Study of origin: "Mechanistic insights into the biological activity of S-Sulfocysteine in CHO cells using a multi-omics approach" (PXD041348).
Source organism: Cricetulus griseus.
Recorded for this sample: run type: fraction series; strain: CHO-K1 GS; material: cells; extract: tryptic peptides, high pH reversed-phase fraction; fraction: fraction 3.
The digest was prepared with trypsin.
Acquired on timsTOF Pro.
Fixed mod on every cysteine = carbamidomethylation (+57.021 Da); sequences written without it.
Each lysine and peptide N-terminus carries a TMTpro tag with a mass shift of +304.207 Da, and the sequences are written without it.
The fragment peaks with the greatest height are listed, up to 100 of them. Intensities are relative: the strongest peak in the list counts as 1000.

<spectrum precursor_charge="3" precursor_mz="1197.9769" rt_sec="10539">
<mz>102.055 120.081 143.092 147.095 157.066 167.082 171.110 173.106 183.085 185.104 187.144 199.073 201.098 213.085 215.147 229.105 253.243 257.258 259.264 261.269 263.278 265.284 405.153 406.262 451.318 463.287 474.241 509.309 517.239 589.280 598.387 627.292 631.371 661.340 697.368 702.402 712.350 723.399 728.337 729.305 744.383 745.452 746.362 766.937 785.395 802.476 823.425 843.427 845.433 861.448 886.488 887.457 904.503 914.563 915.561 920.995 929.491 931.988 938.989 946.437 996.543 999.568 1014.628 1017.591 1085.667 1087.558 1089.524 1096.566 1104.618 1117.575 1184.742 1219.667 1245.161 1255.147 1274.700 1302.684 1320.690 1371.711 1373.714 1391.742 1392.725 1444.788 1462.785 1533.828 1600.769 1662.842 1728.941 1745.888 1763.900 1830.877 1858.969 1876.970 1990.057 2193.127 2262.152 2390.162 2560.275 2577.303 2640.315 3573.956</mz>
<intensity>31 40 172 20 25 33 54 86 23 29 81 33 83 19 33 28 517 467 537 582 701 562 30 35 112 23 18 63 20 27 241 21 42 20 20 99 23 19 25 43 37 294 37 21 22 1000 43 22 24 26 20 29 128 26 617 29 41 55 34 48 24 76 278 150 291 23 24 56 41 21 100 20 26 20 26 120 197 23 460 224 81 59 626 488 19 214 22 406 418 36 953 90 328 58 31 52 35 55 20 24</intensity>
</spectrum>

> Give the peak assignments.
451.318  y1 +K
598.387  y2 +F
745.452  y3 +F
802.476  y4 +G
915.561  y5 +I
1014.628  y6 +V
1085.667  y7 +A
1184.742  y8 +V
406.262  b1 +T
463.287  b2 +G
631.371  b4 +PA
702.402  b5 +A
904.503  b7 +TT
1017.591  b8 +L
1104.618  b9 +S
1320.690  b11 +DT
1391.742  b12 +A
1462.785  b13 +A
1533.828  b14 +A
1662.842  b15 +E
1763.900  b16 +T
1876.970  b17 +L
1990.057  b18 +I
886.488  b7-H2O
999.568  b8-H2O
1302.684  b11-H2O
1373.714  b12-H2O
1745.888  b16-H2O
1858.969  b17-H2O
2390.162  b22-H2O
2560.275  b24-H2O
102.055  immonium E
120.081  immonium F

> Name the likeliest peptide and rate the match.
TGPAATTLSDTAAAETLIDSSEVAVIGFFK (0.99)

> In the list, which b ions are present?
b1, b2, b4, b5, b7, b8, b9, b11, b12, b13, b14, b15, b16, b17 and b18.

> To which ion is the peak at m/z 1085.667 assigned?
m/z 1085.667 is y7: the last 7 residues (AVIGFFK), charge 1+.